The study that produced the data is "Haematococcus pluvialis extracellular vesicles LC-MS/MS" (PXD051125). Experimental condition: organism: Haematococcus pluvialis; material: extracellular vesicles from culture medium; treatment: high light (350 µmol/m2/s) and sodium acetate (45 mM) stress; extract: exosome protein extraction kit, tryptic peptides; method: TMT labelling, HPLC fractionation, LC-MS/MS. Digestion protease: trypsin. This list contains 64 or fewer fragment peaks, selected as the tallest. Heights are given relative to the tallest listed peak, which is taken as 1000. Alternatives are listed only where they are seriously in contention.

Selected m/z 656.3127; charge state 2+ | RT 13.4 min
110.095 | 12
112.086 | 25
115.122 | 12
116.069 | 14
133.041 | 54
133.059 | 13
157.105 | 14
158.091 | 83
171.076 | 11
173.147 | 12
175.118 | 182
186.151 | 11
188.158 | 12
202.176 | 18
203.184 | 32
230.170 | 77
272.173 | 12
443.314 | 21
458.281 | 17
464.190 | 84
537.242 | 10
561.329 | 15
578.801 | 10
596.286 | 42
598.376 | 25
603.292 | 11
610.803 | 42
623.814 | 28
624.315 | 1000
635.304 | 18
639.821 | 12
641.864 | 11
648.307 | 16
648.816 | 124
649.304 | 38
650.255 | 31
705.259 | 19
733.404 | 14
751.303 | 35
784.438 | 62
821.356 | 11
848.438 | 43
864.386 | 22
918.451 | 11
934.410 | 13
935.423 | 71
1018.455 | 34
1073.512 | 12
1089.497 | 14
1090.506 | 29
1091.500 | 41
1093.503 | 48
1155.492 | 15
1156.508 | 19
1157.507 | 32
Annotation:
- parent-CH4SO++, 624.315
- y(1), 175.118
- y(3), 464.190
- y(1)-NH3, 158.091
- intact tag, 230.170
- y(8), 935.423
- b(6)-CH4SO, 784.438
- immonium C(cam), 133.041
- b(6), 848.438
- y(6), 751.303
- y(5), 650.255
- b(4)-CH4SO, 598.376
- immonium R-NH3, 112.086
- y(7), 864.386
- b(3), 561.329
- b(5), 733.404
- b(8)-CH4SO, 1073.512
Interpretation: (tmt)-M(ox)AITADC(cam)ER (prob. 99%)
Formula: C49[13C]4H91N14[15N]O19S2
Mass error: -4.0 ppm
Bond coverage: 7 of 8
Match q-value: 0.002
Measured neutral mass: 1310.611 Da
Specificity: one end was not made by the enzyme
Order not shown by the fragments: C7-E8